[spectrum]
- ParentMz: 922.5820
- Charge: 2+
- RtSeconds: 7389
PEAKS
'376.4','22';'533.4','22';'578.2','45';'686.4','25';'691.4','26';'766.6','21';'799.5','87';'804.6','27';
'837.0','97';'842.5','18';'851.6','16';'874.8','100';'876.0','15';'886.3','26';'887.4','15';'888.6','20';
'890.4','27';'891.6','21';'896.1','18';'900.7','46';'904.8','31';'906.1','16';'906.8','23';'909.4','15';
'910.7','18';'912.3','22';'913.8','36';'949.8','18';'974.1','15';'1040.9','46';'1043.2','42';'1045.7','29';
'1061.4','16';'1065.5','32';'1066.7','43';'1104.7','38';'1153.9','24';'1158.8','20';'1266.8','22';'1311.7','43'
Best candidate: [TMT6plex]-GQTK[Acetyl]LLQLLTTK[TMT6plex]
Conf.: very high
Modifications: a TMT 6/10/11-plex tag on the N-terminus, acetylation on K4 and a TMT 6/10/11-plex tag on K12
Mass error: -2.9 ppm
Matched intensity: 33%
Backbone bonds with an ion: 6 of 11
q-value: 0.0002
Protein: Nuclear receptor coactivator 2 (NCOA2, Q15596)
Protein positions: 637-648
Residues the ladder does not order: G1-K4, L6-Q7
Fragment matches:
376.4	y1
578.2	y3
686.4	b4
691.4	y4
799.5	b5
804.6	y5
913.8	precursor-H2O++
1040.9	b7
1045.7	y7
1153.9	b8
1158.8	y8
1266.8	b9

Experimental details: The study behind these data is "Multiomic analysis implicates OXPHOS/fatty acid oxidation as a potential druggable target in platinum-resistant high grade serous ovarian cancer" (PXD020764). Organism of origin: Homo sapiens. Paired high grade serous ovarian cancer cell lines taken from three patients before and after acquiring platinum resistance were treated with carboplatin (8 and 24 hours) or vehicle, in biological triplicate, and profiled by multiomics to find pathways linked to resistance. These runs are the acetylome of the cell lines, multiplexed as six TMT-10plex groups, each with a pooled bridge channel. Sample details: material: cells; health: high grade serous ovarian cancer; extract: acetyl-lysine peptide enrichment (acetylome); multiplexed conditions: cell line pairs (platinum-sensitive and resistant), carboplatin 8 h, 24 h or vehicle, plus bridge channel. Enzyme used for proteolysis: trypsin. Fragmentation was carried out by CID, with Orbitrap Fusion as the instrument. The fragment scans are low resolution (about ±0.5 m/z).